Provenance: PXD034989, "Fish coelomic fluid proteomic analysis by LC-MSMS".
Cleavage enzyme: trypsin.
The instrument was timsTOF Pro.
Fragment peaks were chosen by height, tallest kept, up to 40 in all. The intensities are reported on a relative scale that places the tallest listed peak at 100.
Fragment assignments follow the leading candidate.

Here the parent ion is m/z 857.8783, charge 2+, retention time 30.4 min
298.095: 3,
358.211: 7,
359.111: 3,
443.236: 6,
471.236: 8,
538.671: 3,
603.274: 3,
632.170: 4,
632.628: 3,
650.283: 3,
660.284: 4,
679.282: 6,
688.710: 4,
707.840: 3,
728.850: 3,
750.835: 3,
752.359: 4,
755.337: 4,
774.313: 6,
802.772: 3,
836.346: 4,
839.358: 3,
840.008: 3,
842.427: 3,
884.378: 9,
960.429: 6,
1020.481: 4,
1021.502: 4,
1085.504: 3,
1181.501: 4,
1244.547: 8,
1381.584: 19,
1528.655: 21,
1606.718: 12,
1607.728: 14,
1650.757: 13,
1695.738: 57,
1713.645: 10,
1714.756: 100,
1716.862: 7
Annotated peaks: 358.211 (y3 +PNK) | 755.337 (y6 +YSM[Oxidation]) | 884.378 (y7 +E) | 1244.547 (y10 +C[Carbamidomethyl]TV) | 1381.584 (y11 +H) | 1528.655 (y12 +F) | 471.236 (b4) | 960.429 (b8) | 679.282 (b11^2+ +YSM[Oxidation]) | 1714.756 (p)
Candidate: SVFHC[Carbamidomethyl]TVEYSM[Oxidation]PNK (90%)
Modifications: carbamidomethylation on C5 and oxidation on M11
Bond coverage: 6 of 13
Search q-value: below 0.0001
Order not fixed by the main ion series: S1-V2, C5-V7, Y9-M11, P12-K14